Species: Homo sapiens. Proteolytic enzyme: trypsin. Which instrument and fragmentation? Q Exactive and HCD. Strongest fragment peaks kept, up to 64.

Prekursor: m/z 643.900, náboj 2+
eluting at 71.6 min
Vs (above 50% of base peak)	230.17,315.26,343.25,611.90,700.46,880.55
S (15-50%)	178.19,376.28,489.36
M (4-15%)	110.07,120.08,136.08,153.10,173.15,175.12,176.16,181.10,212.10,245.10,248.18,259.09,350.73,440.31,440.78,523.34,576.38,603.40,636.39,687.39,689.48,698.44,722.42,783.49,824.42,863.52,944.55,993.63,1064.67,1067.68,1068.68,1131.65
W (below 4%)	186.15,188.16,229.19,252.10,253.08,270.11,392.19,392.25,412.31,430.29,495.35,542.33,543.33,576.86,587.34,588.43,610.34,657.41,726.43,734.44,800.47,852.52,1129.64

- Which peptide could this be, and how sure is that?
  {"(tmt)-LPM(ox)PNLK(tmt)": "confident"}

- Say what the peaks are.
  - 611.90: p-CH4SO++
- 230.17: intact tag
- 880.55: y6-CH4SO
- 700.46: y4
- 343.25: b1
- 315.26: a1
- 376.28: y1
- 489.36: y2
- 944.55: y6
- 783.49: y5-CH4SO
- 350.73: y4++
- 523.34: b3-CH4SO
- 603.40: y3
- 440.31: b2
- 587.34: b3
- 412.31: a2
- 734.44: b5-CH4SO

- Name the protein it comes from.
  Methanethiol oxidase (SELENBP1, Q13228), residues 63 to 69.

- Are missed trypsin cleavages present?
  The peptide contains none.

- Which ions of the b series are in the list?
  b1, b2 and b3.